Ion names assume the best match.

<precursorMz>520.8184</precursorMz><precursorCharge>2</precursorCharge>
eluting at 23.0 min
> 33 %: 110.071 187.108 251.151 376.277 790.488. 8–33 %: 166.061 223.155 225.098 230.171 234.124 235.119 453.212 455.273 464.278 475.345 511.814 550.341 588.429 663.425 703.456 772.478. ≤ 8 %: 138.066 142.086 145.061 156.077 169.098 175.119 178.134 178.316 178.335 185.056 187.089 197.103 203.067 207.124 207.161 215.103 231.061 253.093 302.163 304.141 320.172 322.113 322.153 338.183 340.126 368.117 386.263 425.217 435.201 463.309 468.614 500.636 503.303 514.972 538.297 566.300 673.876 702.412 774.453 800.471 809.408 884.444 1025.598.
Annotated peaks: 376.28 (y1 +K(tmt)) | 475.35 (y2 +V) | 588.43 (y3 +I) | 703.46 (y4 +D) | 790.49 (y5 +S) | 464.28 (y6^2 +H) | 251.15 (b2 +IH) | 338.18 (b3 +S) | 453.21 (b4 +D) | 566.30 (b5 +I) | 772.48 (y5-18) | 455.27 (y6-18^2) | 320.17 (b3-18) | 435.20 (b4-18) | 223.16 (a2) | 425.22 (a4) | 538.30 (a5) | 511.81 (prec-18^2) | 185.06 (int. SD-18) | 197.10 (int. HS-28) | 203.07 (int. SD) | 225.10 (int. HS) | 322.11 (int. HSD-18) | 340.13 (int. HSD) | 110.07 (immonium H) | 230.17 (intact tag)
Leading candidate: IHSDIVK(tmt)
P(correct): 99%
Formula: C44[13C]4H82N11[15N]O13; Calculated mass: 1039.6229 Da; Bond coverage: 6 of 6; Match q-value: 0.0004; Organism: Homo sapiens; Neutral mass: 1039.622 Da; Stretches of unproven order: none

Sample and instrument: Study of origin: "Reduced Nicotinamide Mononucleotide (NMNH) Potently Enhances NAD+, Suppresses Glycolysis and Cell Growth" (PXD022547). The sample under study is from Homo sapiens. Recorded for this sample: material: cultured cells. The proteins underwent trypsin digestion. The spectra come from Orbitrap Fusion Lumos, and fragmentation was by HCD.